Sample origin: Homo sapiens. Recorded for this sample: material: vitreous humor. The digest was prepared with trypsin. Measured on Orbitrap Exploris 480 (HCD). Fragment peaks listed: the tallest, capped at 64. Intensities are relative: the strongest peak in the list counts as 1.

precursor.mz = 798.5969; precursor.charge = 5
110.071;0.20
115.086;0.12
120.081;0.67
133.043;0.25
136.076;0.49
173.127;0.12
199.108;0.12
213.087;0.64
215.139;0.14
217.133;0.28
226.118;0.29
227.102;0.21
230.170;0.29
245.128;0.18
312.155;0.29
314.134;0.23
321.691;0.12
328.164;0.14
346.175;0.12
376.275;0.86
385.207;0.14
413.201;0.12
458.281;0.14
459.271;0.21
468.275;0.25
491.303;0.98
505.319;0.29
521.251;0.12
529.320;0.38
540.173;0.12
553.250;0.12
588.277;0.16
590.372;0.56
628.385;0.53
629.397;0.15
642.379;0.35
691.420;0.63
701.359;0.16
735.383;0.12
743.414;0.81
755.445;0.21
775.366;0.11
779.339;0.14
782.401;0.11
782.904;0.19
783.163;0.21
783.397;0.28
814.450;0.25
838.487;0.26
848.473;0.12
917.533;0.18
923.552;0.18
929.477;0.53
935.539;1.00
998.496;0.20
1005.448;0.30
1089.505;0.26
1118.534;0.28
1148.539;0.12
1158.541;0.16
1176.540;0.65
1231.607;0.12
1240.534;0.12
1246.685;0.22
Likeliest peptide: (+229.16)-VEAVDADC(+57.02)SPQFSQIC(+57.02)SYEIITPDVPFTVDK(+229.16) - 0.99
Calculated monoisotopic mass: 3987.9528 Da; Precursor mass error: -1.2 ppm; Share of listed intensity explained: 74%; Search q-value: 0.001; From protein: Calsyntenin-1 (CLSTN1, O94985); Protein's organism: Homo sapiens; Measured neutral mass: 3987.948 Da; Order taken from the database: V1-E2, P10-T22, P23-V25
Peak labels: imm. F = 120.081, imm. C(cam) = 133.043, imm. Y = 136.076, internal TP = 199.108, internal PD = 213.087, internal IT = 215.139, internal PF-CO = 217.133, internal PQ = 226.118, tag ion = 230.170, internal PF = 245.128, internal PDV = 312.155, internal TPD = 314.134, internal PFT-H2O = 328.164, internal PFT = 346.175, y(1) = 376.275, internal TPDV = 413.201, b(2) = 458.281, y(6)-H2O++ = 459.271, y(6)++ = 468.275, y(2) = 491.303, b(3) = 529.320, internal C(+57.02)SYE = 540.173, internal PQFSQ = 588.277, y(3) = 590.372, b(4) = 628.385, y(4) = 691.420, internal PQFSQI = 701.359, b(5) = 743.414, b(6) = 814.450, y(5) = 838.487, y(6)-H2O = 917.533, b(7) = 929.477, y(6) = 935.539, b(8) = 1089.505, a(9) = 1148.539, b(9) = 1176.540, y(9) = 1246.685